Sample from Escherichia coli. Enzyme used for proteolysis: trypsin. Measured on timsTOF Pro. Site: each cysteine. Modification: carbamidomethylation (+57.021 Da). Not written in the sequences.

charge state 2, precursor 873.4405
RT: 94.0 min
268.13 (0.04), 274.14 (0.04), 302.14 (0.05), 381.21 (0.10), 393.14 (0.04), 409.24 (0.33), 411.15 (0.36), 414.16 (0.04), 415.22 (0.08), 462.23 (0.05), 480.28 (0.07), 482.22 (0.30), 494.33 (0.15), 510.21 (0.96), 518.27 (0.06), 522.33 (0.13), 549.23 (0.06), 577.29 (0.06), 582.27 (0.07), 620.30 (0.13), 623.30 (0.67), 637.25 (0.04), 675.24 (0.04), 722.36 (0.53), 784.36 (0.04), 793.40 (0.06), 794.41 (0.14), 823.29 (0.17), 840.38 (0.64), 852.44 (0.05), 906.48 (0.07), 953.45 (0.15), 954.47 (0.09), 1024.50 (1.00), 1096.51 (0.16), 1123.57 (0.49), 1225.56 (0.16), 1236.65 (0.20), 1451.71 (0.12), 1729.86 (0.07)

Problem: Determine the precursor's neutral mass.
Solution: 1744.866 Da, the result of (m/z minus 1.00728) times 2.

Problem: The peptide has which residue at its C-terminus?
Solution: Lysine, symbol K.

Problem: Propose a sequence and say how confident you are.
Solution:
1) [Gln->pyro-Glu]-QPSDVLVALGYASWEK [very high]

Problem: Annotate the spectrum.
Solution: 1024.50 y9+ | 510.21 b5+ | 623.30 b6+ | 840.38 y7+ | 722.36 b7+ | 1123.57 y10+ | 411.15 b4+ | 482.22 a5+ | 1236.65 y11+ | 953.45 y8+ | 620.30 y5+ | 906.48 b9+ | 793.40 b8+ | 462.23 y3+ | 268.13 a3+ | 393.14 b4-H2O+

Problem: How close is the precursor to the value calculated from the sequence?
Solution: Theoretical m/z = 873.4409, thus error = -0.4 ppm.

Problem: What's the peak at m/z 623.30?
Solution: m/z 623.30 is identified as b6+, representing the first 6 residues (QPSDVL), charge 1+.

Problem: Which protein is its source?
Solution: UPF0301 protein YqgE (yqgE, Q8XCW1), residues 120 to 135.